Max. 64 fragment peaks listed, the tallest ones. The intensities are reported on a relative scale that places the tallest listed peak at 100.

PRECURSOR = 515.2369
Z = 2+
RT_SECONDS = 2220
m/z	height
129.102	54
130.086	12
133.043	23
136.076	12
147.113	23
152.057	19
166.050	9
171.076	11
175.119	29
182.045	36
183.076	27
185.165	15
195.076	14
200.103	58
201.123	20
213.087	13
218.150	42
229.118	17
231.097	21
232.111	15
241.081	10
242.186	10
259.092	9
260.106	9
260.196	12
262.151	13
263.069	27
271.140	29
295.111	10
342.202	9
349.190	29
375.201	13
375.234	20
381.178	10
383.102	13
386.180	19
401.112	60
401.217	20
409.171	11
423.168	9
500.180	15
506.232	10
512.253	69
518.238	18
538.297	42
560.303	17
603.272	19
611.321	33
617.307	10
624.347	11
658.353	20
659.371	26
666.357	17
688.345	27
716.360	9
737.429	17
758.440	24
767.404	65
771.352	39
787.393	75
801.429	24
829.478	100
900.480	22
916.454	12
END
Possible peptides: {"DM(ox)TQYLSR": "99%"}
PTMs: oxidation on M2 | Formula: C42H68N12O16S | Error: -0.4 ppm | Matched intensity: 16% | Cleavages seen: 6 of 7 | From protein: Actin-related protein (ACT2, O24426) | Precursor neutral mass: 1028.459 Da | Residues the ladder does not order: D1-M2
Peak labels:
- 767.404: y6
- 538.297: y4
- 175.119: y1
- 263.069: b2
- 375.234: y3
- 666.357: y5
- 262.151: y2
- 375.201: y6-H2O++
- 136.076: Imm-Y
- 506.232: prec-H2O++

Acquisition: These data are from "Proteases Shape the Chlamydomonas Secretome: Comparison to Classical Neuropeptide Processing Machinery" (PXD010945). Material from Chlamydomonas reinhardtii was analysed. Experimental condition: material: soluble secretome of mating gametes; extract: SDS-PAGE gel slice, tryptic digest. Digestion enzyme: trypsin. The data come from Orbitrap Fusion.